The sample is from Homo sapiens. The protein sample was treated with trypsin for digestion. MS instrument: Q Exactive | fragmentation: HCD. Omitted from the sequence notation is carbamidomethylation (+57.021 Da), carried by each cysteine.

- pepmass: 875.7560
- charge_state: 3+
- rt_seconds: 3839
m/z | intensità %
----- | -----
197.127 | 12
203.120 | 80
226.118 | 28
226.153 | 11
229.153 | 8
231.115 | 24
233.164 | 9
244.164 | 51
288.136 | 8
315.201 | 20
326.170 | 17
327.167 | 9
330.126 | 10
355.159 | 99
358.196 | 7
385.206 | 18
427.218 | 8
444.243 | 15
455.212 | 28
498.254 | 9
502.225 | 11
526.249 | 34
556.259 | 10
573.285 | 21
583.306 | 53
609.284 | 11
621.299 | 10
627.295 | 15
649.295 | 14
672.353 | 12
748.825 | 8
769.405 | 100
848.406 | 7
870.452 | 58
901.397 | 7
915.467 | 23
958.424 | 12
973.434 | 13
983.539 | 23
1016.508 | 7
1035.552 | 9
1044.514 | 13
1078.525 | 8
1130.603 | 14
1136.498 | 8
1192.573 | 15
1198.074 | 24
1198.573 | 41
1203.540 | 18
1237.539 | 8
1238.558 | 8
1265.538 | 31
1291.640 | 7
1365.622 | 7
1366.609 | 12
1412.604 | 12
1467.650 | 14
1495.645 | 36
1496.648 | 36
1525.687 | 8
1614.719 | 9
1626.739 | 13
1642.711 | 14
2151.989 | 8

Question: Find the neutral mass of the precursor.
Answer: The neutral mass is 2624.246 Da, from (m/z − 1.00728) × 3.

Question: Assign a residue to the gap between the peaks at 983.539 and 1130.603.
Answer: gap=147.064; residue=phenylalanine (F); residue mass=147.068

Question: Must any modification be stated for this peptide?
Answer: No modifications to list.

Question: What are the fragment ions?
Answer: {"y_7": 769.405, "a_2": 203.120, "y_8": 870.452, "y_2": 244.164, "y_21^2 isotope": 1198.573, "b_13 isotope": 1496.648, "b_13": 1495.645, "int(PVEEA)": 526.249, "int(PVEE)": 455.212, "y_21^2": 1198.074, "b_2": 231.115, "y_9": 983.539, "y_5": 573.285, "y_3": 315.201, "y_7^2": 385.206, "b_11": 1203.540, "int(PVE)": 326.170, "y_4": 444.243, "a_13": 1467.650, "y_10": 1130.603, "b_14": 1642.711, "y_18^2": 1044.514, "b_12": 1366.609, "int(PV)": 197.127, "y_6": 672.353, "y_2-H2O": 226.153, "int(EEA)": 330.126, "y_5-NH3": 556.259, "a_14": 1614.719, "y_4-NH3": 427.218, "b_3": 288.136, "b_8": 848.406}

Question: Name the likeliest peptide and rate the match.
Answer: MVGSYGPRPEEYEFLTPVEEAPK 99%